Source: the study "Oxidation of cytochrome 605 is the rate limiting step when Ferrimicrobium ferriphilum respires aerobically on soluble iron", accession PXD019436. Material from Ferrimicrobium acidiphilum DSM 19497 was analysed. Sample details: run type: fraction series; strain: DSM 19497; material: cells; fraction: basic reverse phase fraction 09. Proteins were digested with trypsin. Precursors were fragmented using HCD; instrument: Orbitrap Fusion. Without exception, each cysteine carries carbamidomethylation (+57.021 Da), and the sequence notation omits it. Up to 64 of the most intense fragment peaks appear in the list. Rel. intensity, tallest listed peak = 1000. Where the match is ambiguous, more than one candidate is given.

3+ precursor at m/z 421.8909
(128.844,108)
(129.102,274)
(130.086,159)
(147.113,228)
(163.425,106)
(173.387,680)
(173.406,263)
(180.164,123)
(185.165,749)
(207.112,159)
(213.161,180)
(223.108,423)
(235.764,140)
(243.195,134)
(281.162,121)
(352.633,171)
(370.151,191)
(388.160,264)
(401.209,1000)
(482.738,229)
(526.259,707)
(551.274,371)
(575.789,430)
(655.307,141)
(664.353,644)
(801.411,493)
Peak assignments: 147.113 -> y1, 551.274 -> y5, 664.353 -> y6, 801.411 -> y7, 401.209 -> y7(2+), 482.738 -> y8(2+), 526.259 -> y9(2+), 575.789 -> y10(2+), 213.161 -> b2, 129.102 -> y1-H2O, 130.086 -> y1-NH3, 185.165 -> a2, 370.151 -> internal SYH-H2O, 388.160 -> internal SYH
What it could be:
* LVSYHLSSTEK	confident, 99%
Monoisotopic mass: 1262.6507 Da | Intensity explained: 70% | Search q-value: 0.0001 | Taxon: Ferrimicrobium acidiphilum | Observed mass: 1262.651 Da | Order not shown by the fragments: S7-E10